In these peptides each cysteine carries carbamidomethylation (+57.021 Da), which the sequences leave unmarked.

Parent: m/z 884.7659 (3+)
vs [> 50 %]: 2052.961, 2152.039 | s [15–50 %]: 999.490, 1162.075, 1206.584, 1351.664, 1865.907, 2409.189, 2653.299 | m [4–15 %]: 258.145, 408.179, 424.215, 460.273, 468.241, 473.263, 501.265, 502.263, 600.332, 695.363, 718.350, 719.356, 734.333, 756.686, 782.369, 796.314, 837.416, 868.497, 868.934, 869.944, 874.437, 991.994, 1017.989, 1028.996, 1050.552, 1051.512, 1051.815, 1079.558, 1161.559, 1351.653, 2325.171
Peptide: SGVSGIVGMEVDGLPFHDVHAEMIR
Assignment confidence: low
Fragment ions:
- 258.145: internal SGI
- 501.265: b6
- 600.332: b7
- 1017.989: y18-18(2+)
- 1161.559: y21(2+)
- 1351.653: y11
- 2052.961: y18
- 2152.039: y19
- 2409.189: y22

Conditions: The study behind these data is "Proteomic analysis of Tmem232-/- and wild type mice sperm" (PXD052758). The specimen is from Mus musculus. The sample: material: sperm from caudal epididymis; time: 8 weeks old; multiplexed genotypes: Tmem232 knockout and wild type. Protein digestion was performed with trypsin. What were the spectra measured on? timsTOF Pro. Fragment m/z values are singly charged equivalents where a charge could be assigned, and as recorded otherwise.